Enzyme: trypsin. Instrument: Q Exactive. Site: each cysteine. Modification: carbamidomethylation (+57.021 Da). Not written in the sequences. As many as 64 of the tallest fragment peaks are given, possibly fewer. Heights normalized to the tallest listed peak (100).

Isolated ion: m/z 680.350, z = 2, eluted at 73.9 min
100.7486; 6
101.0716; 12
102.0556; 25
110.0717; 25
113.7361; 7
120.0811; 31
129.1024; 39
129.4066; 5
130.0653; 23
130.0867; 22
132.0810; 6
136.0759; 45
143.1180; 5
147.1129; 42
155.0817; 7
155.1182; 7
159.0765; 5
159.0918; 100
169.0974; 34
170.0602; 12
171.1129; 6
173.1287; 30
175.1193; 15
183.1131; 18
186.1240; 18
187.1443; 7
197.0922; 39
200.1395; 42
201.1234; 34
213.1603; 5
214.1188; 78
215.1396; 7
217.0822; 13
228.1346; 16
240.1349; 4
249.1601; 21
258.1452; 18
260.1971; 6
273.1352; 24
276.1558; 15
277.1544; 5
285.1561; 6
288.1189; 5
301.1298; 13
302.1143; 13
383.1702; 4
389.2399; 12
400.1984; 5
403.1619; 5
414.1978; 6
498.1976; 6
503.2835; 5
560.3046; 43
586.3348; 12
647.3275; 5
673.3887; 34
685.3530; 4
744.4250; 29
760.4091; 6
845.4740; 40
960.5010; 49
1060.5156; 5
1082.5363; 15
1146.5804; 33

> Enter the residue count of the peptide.
The peptide has 12 residues.

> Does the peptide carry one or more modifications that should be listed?
Nope.

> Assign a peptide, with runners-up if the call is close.
VNWDTALANVEK [firm]

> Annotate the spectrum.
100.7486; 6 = none
101.0716; 12 = none
102.0556; 25 = imm. E
110.0717; 25 = none
113.7361; 7 = none
120.0811; 31 = none
129.1024; 39 = y(1)-18
129.4066; 5 = none
130.0653; 23 = none
130.0867; 22 = y(1)-17
132.0810; 6 = none
136.0759; 45 = none
143.1180; 5 = none
147.1129; 42 = y(1)
155.0817; 7 = none
155.1182; 7 = none
159.0765; 5 = none
159.0918; 100 = imm. W
169.0974; 34 = none
170.0602; 12 = none
171.1129; 6 = none
173.1287; 30 = none
175.1193; 15 = none
183.1131; 18 = none
186.1240; 18 = a(2)
187.1443; 7 = none
197.0922; 39 = b(2)-17
200.1395; 42 = none
201.1234; 34 = none
213.1603; 5 = none
214.1188; 78 = b(2)
215.1396; 7 = none
217.0822; 13 = int. DT
228.1346; 16 = none
240.1349; 4 = none
249.1601; 21 = none
258.1452; 18 = y(2)-18
260.1971; 6 = none
273.1352; 24 = int. NW-28
276.1558; 15 = y(2)
277.1544; 5 = none
285.1561; 6 = int. ANV
288.1189; 5 = int. DTA
301.1298; 13 = int. NW
302.1143; 13 = int. WD
383.1702; 4 = b(3)-17
389.2399; 12 = none
400.1984; 5 = b(3)
403.1619; 5 = int. WDT
414.1978; 6 = int. ANVE
498.1976; 6 = b(4)-17
503.2835; 5 = none
560.3046; 43 = y(5)
586.3348; 12 = none
647.3275; 5 = none
673.3887; 34 = y(6)
685.3530; 4 = none
744.4250; 29 = y(7)
760.4091; 6 = none
845.4740; 40 = y(8)
960.5010; 49 = y(9)
1060.5156; 5 = none
1082.5363; 15 = none
1146.5804; 33 = y(10)

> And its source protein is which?
Uncharacterized protein (AK812_SmicGene30895, A0A1Q9CY84, Symbiodinium microadriaticum), residues 36 to 47; the same sequence is also encoded elsewhere (other genes: 3).

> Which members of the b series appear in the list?
b2 and b3.

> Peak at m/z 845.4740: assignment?
m/z 845.4740 corresponds to y(8), i.e. the last 8 residues (TALANVEK), charge 1+.